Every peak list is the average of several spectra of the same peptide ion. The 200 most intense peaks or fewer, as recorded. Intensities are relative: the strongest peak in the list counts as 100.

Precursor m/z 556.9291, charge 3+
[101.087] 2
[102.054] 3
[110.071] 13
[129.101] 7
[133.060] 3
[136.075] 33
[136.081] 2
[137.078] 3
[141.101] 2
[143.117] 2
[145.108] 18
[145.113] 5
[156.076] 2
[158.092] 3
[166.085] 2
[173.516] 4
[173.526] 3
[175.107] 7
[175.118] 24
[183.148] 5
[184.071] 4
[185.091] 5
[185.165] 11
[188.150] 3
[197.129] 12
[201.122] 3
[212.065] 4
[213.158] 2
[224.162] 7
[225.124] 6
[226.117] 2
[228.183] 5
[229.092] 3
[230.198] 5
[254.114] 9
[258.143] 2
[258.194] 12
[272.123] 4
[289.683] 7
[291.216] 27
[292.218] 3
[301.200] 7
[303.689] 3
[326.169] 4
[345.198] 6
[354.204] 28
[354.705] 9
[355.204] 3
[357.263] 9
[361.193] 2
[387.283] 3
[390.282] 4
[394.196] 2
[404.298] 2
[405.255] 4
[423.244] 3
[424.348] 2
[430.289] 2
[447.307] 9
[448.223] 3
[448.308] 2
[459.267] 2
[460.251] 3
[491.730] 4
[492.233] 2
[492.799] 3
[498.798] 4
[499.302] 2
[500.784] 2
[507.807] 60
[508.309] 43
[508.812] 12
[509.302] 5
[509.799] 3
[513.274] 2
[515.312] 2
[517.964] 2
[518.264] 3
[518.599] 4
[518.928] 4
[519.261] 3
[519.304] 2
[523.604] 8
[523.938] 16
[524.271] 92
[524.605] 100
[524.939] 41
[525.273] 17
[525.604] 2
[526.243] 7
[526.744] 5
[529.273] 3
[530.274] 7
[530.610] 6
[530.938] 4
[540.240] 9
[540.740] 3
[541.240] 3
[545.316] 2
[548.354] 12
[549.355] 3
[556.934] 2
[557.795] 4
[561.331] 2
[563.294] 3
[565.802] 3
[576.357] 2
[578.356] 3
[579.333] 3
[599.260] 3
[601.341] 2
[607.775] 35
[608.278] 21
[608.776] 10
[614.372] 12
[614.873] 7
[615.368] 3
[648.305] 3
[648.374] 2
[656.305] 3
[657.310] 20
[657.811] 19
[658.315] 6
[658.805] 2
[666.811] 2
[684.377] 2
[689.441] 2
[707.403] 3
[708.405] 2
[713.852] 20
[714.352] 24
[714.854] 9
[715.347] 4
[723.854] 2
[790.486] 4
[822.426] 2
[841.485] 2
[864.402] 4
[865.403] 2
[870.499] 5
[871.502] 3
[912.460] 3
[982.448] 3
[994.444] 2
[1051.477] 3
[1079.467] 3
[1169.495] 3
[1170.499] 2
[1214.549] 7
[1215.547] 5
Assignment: [+144.1021]-LVYS[+79.9663]C[+57.0215]DEMK[+144.1021]R
Assignment confidence: 0.99
Chemical formula: C62[13C]6H114N17[15N]2O23PS2
Monoisotopic mass: 1667.7656 Da
Residues the ladder does not order: Y3-S4
Fragment assignments: 524.61 = precursor-98^3 M+1, 524.27 = precursor-98^3, 524.94 = precursor-98^3 M+2, 607.78 = y8-98^2, 136.08 = imm. Y, 354.20 = y4^2, 175.12 = y1, 608.28 = y8-98^2 M+1, 657.31 = y9-98^2, 657.81 = y9-98^2 M+1, 145.11 = intact tag, 525.27 = precursor-98^3 M+3, 258.19 = b1, 608.78 = y8-98^2 M+2, 354.71 = y4^2 M+1, 447.31 = y2, 357.26 = b2, 1214.55 = y8-98, 526.24 = y7-98^2, 289.68 = y3^2, 224.16 = y2^2, 345.20 = y4-18^2, 658.32 = y9-98^2 M+2, 1215.55 = y8-98 M+1, 230.20 = a1, 526.74 = y7-98^2 M+1, 864.40 = b6-98, 491.73 = y6^2, 1051.48 = y7-98, 578.36 = y3, 137.08 = imm. Y M+1, 648.31 = internal DEMK[+144.1021], 102.05 = imm. E, 158.09 = y1-17, 355.20 = y4^2 M+2, 707.40 = y4, 982.45 = y6, 430.29 = y2-17, 556.93 = precursor^3, 708.41 = y4 M+1, 561.33 = y3-17, 448.31 = y2 M+1, 865.40 = b6-98 M+1, 492.23 = y6^2 M+1, 822.43 = y5

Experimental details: The biological source of the sample is Plasmodium falciparum. Fragmentation | HCD.